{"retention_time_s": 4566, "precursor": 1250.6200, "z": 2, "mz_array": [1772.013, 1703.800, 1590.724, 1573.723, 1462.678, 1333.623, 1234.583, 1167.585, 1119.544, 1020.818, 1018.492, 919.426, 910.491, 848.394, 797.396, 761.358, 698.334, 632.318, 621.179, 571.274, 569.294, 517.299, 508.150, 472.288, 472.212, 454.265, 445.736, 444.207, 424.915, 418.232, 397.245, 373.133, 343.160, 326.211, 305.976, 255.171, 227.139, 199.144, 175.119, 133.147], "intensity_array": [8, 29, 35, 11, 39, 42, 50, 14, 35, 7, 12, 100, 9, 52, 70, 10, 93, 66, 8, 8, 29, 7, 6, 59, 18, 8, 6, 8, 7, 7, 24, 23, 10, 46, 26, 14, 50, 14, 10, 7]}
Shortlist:
#1 [Acetyl]-AIVAGDEVIQEVDTVASEC[Carbamidomethyl]PSLR [high, 90%]
PTMs: acetylation on the N-terminus and carbamidomethylation on C19
Chemical formula: C105H174N28O40S
Precursor error: +3.7 ppm
Neutral mass: 2499.225 Da
Peak labels:
y8	919.426
b7	698.334
b8	797.396
y5	632.318
y4	472.288
y7	848.394
b2	227.139
y11	1234.583
b3	326.211
y12	1333.623
y13	1462.678
y14	1590.724
y10	1119.544
y15	1703.800
b6	569.294
b4	397.245
int. AGDE	373.133
b11	1167.585
a2	199.144
y9	1018.492
y14-NH3	1573.723
int. VAGD	343.160
y6	761.358
y1	175.119
b9	910.491
b5	454.265

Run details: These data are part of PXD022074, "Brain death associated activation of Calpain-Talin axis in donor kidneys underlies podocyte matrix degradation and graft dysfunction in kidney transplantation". This sample is of Homo sapiens origin. Sample details: run type: fraction series; material: kidney cortex biopsy, pooled; fraction: gel slice 12. Digestion enzyme: trypsin. Mass spectrometer used: Q Exactive HF.